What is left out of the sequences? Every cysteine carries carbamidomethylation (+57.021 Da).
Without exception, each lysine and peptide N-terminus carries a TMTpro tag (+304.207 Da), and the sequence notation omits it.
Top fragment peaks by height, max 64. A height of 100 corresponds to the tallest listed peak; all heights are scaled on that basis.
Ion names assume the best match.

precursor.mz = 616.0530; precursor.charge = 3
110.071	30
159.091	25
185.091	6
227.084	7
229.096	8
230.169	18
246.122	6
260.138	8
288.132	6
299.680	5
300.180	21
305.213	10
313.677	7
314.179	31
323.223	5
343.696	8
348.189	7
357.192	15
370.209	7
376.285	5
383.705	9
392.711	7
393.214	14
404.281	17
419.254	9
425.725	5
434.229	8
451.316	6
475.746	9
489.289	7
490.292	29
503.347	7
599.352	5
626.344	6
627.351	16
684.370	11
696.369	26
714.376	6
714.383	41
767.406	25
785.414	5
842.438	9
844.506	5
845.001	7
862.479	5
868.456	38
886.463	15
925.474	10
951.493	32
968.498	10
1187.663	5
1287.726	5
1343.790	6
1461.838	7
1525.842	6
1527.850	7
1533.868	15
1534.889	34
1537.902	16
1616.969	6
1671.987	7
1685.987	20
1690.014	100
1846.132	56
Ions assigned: 305.213: intact tag, 376.285: a1, 404.281: b1, 451.316: y1, 503.347: b2, 862.479: b5, 1343.790: y6, 1846.132: p
Best match: VVTEETKK
Match confidence: highly likely, 90%
Mods: only the fixed ones | Monoisotopic mass: 1845.1393 Da | Precursor error: -1.2 ppm | Intensity explained: 12% | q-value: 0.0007 | Residues whose order the peaks leave open: T3-E5, T6-K7

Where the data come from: The proteins were cleaved with trypsin. The instrument was Orbitrap Exploris 480. Multiply charged fragments may be listed at their singly charged m/z, since the data were charge-deconvoluted.